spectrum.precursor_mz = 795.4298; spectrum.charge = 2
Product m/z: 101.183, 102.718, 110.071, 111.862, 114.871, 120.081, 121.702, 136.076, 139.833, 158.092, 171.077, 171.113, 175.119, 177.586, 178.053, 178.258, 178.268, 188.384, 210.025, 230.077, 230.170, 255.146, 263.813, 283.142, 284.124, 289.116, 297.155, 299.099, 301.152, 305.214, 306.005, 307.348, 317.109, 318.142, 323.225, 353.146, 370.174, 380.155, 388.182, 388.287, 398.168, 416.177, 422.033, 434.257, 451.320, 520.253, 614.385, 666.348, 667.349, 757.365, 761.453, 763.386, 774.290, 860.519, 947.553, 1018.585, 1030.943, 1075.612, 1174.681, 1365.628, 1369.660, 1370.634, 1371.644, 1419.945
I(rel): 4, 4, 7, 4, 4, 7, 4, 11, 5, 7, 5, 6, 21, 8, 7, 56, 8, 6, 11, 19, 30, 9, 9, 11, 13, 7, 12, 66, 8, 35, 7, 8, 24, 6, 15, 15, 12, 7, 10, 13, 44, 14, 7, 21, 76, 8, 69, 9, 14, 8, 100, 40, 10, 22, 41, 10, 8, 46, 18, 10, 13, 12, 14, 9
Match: DGGSVVGASVFYK[+304.2071] (0.99)
Mods: a TMTpro tag on K13 | Share of listed intensity explained: 55% | Organism: Mus musculus
Peak assignments: 120.081: Imm-F | 136.076: Imm-Y | 230.077: b3 | 289.116: a4 | 299.099: b4-H2O | 301.152: int. GGSV | 305.214: tag ion | 317.109: b4 | 388.182: a5 | 398.168: b5-H2O | 416.177: b5 | 451.320: y1 | 614.385: y2 | 761.453: y3 | 860.519: y4 | 947.553: y5 | 1018.585: y6 | 1075.612: y7 | 1174.681: y8

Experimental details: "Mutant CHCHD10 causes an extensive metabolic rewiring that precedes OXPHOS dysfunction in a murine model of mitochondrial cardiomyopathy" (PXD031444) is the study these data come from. The sample is from Mus musculus. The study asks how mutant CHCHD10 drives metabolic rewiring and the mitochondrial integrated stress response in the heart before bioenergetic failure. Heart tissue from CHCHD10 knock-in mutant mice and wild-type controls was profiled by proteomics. Peptides were generated by digestion with trypsin. Setup: Orbitrap Fusion Lumos, HCD.